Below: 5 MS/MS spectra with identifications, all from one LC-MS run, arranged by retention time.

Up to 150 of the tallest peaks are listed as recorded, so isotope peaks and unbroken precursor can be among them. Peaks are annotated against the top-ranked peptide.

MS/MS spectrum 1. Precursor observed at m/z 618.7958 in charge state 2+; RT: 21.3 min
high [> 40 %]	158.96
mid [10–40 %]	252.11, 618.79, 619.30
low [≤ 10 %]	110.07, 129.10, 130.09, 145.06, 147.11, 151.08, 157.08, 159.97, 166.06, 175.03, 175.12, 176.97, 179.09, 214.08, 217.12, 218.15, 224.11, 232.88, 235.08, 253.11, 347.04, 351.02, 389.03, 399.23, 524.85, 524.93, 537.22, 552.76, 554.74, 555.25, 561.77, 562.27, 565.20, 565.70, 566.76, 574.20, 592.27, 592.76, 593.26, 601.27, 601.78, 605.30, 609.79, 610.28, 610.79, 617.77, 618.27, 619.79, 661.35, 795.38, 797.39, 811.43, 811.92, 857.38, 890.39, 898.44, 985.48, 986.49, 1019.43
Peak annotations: 110.07 imm(H), 129.10 y1-H2O, 130.09 y1-NH3, 147.11 y1, 218.15 y2, 224.11 a2, 235.08 b2-NH3, 252.11 b2, 253.11 b2+i, 537.22 b10-NH3²⁺, 552.76 y10-H2O²⁺, 561.77 y10²⁺, 562.27 y10²⁺+i, 609.79 parent-H2O²⁺, 610.28 parent-NH3²⁺, 618.79 parent²⁺, 619.30 parent²⁺+i, 619.79 parent²⁺+2i, 797.39 y7, 890.39 b8, 898.44 y8, 985.48 y9, 986.49 y9+i, 1019.43 b9
Putative peptide: NHSTVTVEEAK, carrying a sodium ion in place of a proton (+21.982 Da) at an undetermined site (0.90)
Neutral mass: 1235.577 Da

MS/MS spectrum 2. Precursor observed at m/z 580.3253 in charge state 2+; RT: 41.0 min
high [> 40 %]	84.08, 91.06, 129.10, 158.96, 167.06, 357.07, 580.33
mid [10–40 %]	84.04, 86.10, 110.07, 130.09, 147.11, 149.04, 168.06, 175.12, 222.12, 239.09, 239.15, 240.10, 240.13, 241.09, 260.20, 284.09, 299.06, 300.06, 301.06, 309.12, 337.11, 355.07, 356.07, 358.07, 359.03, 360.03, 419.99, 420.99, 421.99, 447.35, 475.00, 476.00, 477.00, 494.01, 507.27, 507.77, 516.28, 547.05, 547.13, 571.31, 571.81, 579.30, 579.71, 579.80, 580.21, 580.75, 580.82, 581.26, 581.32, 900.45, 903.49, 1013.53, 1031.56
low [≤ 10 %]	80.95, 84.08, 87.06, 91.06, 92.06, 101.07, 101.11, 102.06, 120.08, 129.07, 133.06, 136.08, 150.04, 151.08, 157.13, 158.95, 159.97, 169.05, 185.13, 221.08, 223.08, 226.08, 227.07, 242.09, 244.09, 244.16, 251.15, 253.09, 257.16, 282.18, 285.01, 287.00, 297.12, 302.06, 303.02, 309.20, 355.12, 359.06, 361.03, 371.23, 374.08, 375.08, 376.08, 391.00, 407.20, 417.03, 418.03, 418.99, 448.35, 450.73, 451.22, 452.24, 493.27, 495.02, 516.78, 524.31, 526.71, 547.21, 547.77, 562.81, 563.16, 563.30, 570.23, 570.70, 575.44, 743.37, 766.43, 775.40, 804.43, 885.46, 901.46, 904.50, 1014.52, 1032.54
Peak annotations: 84.04 imm(E-H2O), 84.08 imm(K-NH3), 86.10 imm(L/I), 101.07 imm(Q), 101.11 a1, 102.06 imm(E), 110.07 imm(H), 129.10 y1-H2O, 130.09 y1-NH3, 147.11 y1, 239.15 b2-H2O, 240.13 b2-NH3, 257.16 b2, 260.20 y2, 450.73 b7²⁺, 452.24 y7²⁺, 507.27 b8²⁺, 507.77 y8-NH3²⁺, 516.28 y8²⁺, 516.78 y8²⁺+i, 524.31 y4, 571.31 parent-H2O²⁺, 571.81 parent-NH3²⁺, 580.33 parent²⁺, 766.43 y6, 900.45 b7, 903.49 y7, 904.50 y7+i, 1013.53 b8, 1014.52 y8-NH3, 1031.56 y8
Putative peptide: KQHLEIELK plus a sodium ion in place of a proton (+21.982 Da), site not determined (0.90)
Neutral mass: 1158.636 Da

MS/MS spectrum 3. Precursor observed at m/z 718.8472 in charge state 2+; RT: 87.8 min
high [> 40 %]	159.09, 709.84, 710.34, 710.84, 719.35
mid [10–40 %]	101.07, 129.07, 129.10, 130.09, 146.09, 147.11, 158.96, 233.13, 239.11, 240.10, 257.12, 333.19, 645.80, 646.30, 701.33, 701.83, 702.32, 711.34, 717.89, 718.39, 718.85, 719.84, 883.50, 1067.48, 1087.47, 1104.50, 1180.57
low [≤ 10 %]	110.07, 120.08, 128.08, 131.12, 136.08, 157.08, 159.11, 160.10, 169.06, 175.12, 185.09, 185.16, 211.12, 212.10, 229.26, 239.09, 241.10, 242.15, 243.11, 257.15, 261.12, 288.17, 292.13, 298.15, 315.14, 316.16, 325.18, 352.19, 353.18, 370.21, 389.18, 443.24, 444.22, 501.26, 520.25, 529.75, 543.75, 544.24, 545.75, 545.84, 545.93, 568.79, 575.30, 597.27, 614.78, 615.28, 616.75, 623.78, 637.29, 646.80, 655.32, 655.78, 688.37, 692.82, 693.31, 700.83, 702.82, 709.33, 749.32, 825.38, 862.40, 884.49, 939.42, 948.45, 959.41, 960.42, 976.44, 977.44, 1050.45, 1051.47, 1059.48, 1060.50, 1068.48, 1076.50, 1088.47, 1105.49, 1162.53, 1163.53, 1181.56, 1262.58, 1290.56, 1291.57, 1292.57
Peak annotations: 101.07 a1, 129.10 y1-H2O, 130.09 y1-NH3, 147.11 y1, 159.09 imm(W), 160.10 imm(W)+i, 239.11 b2-H2O, 240.10 b2-NH3, 242.15 internal-QI, 243.11 internal-QN, 257.12 b2, 315.14 internal-QW, 316.16 y2-NH3, 333.19 y2, 352.19 b3-H2O, 353.18 b3-NH3, 370.21 b3, 443.24 y3-H2O, 444.22 y3-NH3, 575.30 y4, 646.30 y10-NH3²⁺, 646.80 y10-NH3²⁺+i, 688.37 y5, 709.84 parent-H2O²⁺, 710.34 parent-NH3²⁺, 710.84 parent-NH3²⁺+i, 711.34 parent-NH3²⁺+2i, 718.85 parent²⁺, 719.35 parent²⁺+i, 719.84 parent²⁺+2i, 749.32 b6, 825.38 y6, 862.40 b7, 939.42 y7, 948.45 a8, 959.41 b8-NH3, 960.42 b8-NH3+i, 976.44 b8, 977.44 b8+i, 1050.45 y8-NH3, 1067.48 y8, 1068.48 y8+i, 1076.50 a9, 1087.47 b9-NH3, 1088.47 b9-NH3+i, 1104.50 b9, 1180.57 y9, 1290.56 b10
Putative peptide: QQIQNDLNQWK + a sodium ion in place of a proton (+21.982 Da) (site open) (0.90)
Neutral mass: 1435.680 Da

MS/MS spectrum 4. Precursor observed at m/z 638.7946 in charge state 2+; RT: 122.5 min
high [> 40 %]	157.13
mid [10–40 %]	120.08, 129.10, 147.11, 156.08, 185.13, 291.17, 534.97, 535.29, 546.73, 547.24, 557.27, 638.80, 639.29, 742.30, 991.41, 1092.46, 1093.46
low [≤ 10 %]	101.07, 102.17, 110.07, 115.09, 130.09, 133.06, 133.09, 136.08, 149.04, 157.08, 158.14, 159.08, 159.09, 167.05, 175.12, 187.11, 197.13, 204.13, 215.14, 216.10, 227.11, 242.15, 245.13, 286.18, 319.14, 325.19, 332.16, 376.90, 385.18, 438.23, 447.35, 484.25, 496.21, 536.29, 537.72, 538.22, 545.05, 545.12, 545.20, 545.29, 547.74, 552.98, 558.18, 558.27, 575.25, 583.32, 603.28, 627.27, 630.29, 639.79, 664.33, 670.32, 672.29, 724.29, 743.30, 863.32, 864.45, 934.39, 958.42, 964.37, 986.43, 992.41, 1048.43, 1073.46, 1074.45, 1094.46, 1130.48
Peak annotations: 120.08 imm(F), 129.10 y1-H2O, 130.09 y1-NH3, 147.11 y1, 157.13 a2, 158.14 a2+i, 159.08 internal-TG, 185.13 b2, 187.11 y2-NH3, 197.13 internal-IT-H2O, 204.13 y2, 215.14 internal-IT, 245.13 internal-PF, 286.18 b3, 291.17 y3, 325.19 b4-H2O, 332.16 internal-PFS, 438.23 y4, 496.21 y9²⁺, 535.29 y5, 536.29 y5+i, 537.72 y10-H2O²⁺, 538.22 y10-H2O²⁺+i, 546.73 y10²⁺, 547.24 y10²⁺+i, 547.74 y10²⁺+2i, 603.28 y11²⁺, 630.29 parent-NH3²⁺, 638.80 parent²⁺, 672.29 y6, 724.29 b7-H2O, 742.30 b7, 743.30 b7+i, 934.39 y8, 958.42 a9, 986.43 b9, 991.41 y9, 992.41 y9+i, 1073.46 b10, 1074.45 y10-H2O, 1092.46 y10, 1093.46 y10+i, 1094.46 y10+2i, 1130.48 b11
Putative peptide: AITGFDDPFSGK plus a sodium ion in place of a proton (+21.982 Da), site not determined (0.90)
Neutral mass: 1275.575 Da

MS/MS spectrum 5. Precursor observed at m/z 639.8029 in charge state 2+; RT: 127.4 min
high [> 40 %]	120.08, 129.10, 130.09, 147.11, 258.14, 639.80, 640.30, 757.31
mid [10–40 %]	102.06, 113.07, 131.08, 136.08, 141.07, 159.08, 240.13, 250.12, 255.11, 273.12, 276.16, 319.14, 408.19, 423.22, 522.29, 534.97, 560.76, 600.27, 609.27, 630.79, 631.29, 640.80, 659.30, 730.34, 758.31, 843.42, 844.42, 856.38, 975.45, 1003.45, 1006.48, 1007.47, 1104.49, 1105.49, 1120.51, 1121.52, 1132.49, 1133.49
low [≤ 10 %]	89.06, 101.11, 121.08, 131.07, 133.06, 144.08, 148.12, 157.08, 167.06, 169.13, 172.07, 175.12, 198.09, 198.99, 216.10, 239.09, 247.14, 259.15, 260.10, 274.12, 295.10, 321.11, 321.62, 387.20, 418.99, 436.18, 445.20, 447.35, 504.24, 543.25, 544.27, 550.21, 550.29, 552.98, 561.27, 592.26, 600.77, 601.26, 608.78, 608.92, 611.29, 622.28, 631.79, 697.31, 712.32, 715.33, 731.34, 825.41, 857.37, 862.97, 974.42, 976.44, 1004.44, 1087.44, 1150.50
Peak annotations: 101.11 imm(K), 102.06 imm(E), 120.08 imm(F), 121.08 imm(F)+i, 129.10 y1-H2O, 130.09 y1-NH3, 131.08 a2, 136.08 imm(Y), 141.07 b2-H2O, 147.11 y1, 148.12 y1+i, 159.08 b2, 198.09 internal-TN-H2O, 216.10 internal-TN, 247.14 internal-VF, 255.11 b3-H2O, 258.14 y2-H2O, 259.15 y2-H2O+i, 273.12 b3, 274.12 b3+i, 276.16 y2, 408.19 a4, 423.22 y3, 436.18 b4, 522.29 y4, 560.76 y9²⁺, 561.27 y9²⁺+i, 611.29 y10²⁺, 630.79 parent-H2O²⁺, 631.29 parent-H2O²⁺+i, 631.79 parent-H2O²⁺+2i, 639.80 parent²⁺, 640.30 parent²⁺+i, 640.80 parent²⁺+2i, 659.30 y5, 712.32 y6-H2O, 730.34 y6, 731.34 y6+i, 757.31 b7, 758.31 b7+i, 825.41 y7-H2O, 843.42 y7, 844.42 y7+i, 856.38 b8, 857.37 b8+i, 975.45 a9, 1003.45 b9, 1006.48 y8, 1007.47 y8+i, 1104.49 a10, 1105.49 a10+i, 1120.51 y9, 1121.52 y9+i, 1132.49 b10, 1133.49 b10+i
Putative peptide: GTNYLADVFEK with a sodium ion in place of a proton (+21.982 Da); the site is not settled (0.90)
Neutral mass: 1277.591 Da

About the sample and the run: The enzyme used for digestion was trypsin. Instrument: Q Exactive; fragmentation: HCD.